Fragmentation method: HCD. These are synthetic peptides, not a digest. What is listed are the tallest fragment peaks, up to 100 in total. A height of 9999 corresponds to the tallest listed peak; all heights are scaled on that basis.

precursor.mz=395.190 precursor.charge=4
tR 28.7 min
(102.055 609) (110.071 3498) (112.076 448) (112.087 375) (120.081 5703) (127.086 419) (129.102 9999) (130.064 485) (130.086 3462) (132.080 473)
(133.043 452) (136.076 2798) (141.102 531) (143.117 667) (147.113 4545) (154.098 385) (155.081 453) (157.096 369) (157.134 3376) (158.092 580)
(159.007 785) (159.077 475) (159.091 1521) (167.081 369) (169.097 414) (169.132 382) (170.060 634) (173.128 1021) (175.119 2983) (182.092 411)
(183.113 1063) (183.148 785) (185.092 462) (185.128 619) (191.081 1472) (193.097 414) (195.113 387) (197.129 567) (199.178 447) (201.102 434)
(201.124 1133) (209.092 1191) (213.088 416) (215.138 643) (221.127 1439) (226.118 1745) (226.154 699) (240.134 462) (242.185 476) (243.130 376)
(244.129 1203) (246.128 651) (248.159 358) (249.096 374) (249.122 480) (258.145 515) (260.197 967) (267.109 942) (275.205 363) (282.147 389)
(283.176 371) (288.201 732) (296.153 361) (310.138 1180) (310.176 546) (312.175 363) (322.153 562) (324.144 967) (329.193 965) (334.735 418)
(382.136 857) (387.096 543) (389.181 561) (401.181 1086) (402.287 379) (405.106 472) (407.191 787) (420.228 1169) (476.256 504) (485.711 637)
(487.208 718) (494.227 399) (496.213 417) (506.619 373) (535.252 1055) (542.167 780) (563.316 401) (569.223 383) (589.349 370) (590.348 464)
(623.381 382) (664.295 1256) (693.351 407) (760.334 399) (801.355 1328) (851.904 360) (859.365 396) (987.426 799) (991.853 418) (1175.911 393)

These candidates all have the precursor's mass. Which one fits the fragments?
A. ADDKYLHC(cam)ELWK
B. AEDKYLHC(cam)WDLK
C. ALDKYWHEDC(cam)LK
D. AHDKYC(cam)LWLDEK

C, sequence ALDKYWHEDC(cam)LK. Series b and y, matched ions: 1 for A, 2 for B, 9 for C and 1 for D.

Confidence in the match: confident
Ion assignments: E immonium at 102.055 | H immonium at 110.071 | y1-H2O at 129.102 | y1-NH3 at 130.086 | C(cam) immonium at 133.043 | Y immonium at 136.076 | y1 at 147.113 | a2 at 157.134 | W immonium at 159.091 | b2 at 185.128 | y2-H2O at 242.185 | y2 at 260.197 | b3-H2O at 282.147 | internal-HED at 382.136 | internal-EDC(cam)-H2O at 387.096 | y6^2 at 401.181 | internal-EDC(cam) at 405.106 | internal-DKY at 407.191 | y3 at 420.228 | y7-NH3^2 at 485.711 | internal-YWH at 487.208 | y4 at 535.252 | internal-HEDC(cam) at 542.167 | y5 at 664.295 | y6 at 801.355 | y7 at 987.426